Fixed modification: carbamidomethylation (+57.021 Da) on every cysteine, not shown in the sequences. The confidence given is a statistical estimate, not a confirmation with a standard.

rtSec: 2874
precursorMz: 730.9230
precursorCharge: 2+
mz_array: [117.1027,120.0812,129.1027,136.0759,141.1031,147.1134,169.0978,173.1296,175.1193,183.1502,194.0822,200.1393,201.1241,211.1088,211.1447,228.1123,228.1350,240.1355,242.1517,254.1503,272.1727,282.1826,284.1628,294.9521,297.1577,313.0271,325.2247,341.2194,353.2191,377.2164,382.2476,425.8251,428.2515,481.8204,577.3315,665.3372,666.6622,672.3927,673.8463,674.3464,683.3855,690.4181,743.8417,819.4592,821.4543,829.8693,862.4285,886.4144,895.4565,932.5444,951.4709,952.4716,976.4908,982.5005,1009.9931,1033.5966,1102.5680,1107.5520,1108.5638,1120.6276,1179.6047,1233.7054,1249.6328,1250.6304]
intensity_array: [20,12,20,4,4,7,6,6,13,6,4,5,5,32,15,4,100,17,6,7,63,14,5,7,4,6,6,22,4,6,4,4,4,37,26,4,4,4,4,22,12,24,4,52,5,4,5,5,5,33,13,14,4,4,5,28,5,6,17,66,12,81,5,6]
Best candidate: VQLSTIELSITTR, secure, 99%
Modifications: none | Precursor error: +4.7 ppm | Protein match: Acylglycerol kinase, mitochondrial (AGK, Q53H12) | Location: 306-318 | Organism: Homo sapiens | Observed mass: 1459.831 Da | Order not shown by the fragments: V1-Q2, S9-I10
Peak annotations: 173.1296 int. LS-CO, 175.1193 y_1, 200.1393 a_2, 201.1241 int. LS, 211.1088 b_2-NH3, 228.1350 b_2, 242.1517 int. QL, 341.2194 b_3, 377.2164 y_3, 428.2515 b_4, 577.3315 y_5, 690.4181 y_6, 819.4592 y_7, 932.5444 y_8, 1033.5966 y_9, 1120.6276 y_10, 1233.7054 y_11

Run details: The specimen is from Homo sapiens. The experiment used HCD for fragmentation.